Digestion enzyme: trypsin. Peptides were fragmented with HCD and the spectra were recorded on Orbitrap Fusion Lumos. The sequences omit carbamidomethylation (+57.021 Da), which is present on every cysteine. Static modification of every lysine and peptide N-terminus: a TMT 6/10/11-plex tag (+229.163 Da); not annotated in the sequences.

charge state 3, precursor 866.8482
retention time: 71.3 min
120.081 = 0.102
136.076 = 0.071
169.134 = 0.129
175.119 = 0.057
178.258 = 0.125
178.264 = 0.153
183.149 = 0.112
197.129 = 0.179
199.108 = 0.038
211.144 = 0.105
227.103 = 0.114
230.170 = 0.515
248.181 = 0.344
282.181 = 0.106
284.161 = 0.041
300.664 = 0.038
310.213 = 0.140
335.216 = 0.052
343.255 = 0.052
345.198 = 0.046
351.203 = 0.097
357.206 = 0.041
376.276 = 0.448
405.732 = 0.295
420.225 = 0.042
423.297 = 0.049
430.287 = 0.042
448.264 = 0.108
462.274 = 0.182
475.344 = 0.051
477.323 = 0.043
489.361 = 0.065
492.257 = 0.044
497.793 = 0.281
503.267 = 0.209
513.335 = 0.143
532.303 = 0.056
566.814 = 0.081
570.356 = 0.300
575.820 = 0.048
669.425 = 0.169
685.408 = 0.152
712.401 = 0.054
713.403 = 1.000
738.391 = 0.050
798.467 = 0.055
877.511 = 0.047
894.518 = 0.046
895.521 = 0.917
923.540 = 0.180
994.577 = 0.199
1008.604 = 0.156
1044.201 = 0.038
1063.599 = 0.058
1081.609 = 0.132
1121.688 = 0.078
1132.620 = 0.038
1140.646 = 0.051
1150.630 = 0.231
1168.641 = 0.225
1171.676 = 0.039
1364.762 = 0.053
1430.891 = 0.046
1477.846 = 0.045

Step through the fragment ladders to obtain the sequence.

For the precursor at m/z 866.8482 in charge state 3+, the neutral mass is 2597.523 Da.

Starting from water plus a proton (19.018), the y series reads from the C-terminus:
y1 376.276: +357.258 = K(+229.16)
y2 513.335: +137.059 = H
y3 570.356: +57.021 = G
y4 669.425: +99.069 = V
y5 798.467: +129.042 = E
y6 895.521: +97.054 = P
y7 1008.604: +113.083 = L/I
y8 1121.688: +113.084 = L/I
y ion 1430.891: +309.203 = residues not identified by this step
Remainder from the last y ion to MH+: 1167.64 = residues not identified by this step

The b ladder begins at 1.007 (a proton) and is read from the N-terminus:
b1 345.198: +344.191 = D with the terminal +229.16
b3 503.267: +158.069 = a mass that would fit A + S, or G + T
b5 713.403: +210.136 = a mass that would fit L/I + P
b7 923.540: +210.137 = a mass that would fit L/I + P
b8 994.577: +71.037 = A
b9 1081.609: +87.032 = S
b10 1168.641: +87.032 = S
b12 1364.762: +196.121 = a mass that would fit P + V
b13 1477.846: +113.084 = L/I

That gives D<158.069><210.136><210.137>ASS<196.121>LLLPEVGHK; these steps do not settle the rest. Leu and Ile weigh the same, so both are written L.

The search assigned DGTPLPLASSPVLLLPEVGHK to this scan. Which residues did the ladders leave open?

- GT: calculated 158.069, observed 158.069
- PL: calculated 210.137, observed 210.136
- PL: calculated 210.137, observed 210.137
- PV: calculated 196.121, observed 196.121
The whole peptide comes to 2597.520 Da, against 2597.523 measured.

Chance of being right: 99%
Marked peaks:
376.276	y1
513.335	y2
570.356	y3
669.425	y4
335.216	y4 2+
798.467	y5
895.521	y6
448.264	y6 2+
1008.604	y7
1121.688	y8
1430.891	y11
345.198	b1
503.267	b3
713.403	b5
923.540	b7
994.577	b8
1081.609	b9
1168.641	b10
1364.762	b12
1477.846	b13
877.511	y6-H2O
1063.599	b9-H2O
1150.630	b10-H2O
685.408	a5
1140.646	a10
169.134	int PV-CO
183.149	int PL-CO
197.129	int PV
199.108	int TP
211.144	int PL
227.103	int PE
282.181	int PLA
284.161	int SPV
310.213	int PVL
423.297	int PVLL
230.170	intact tag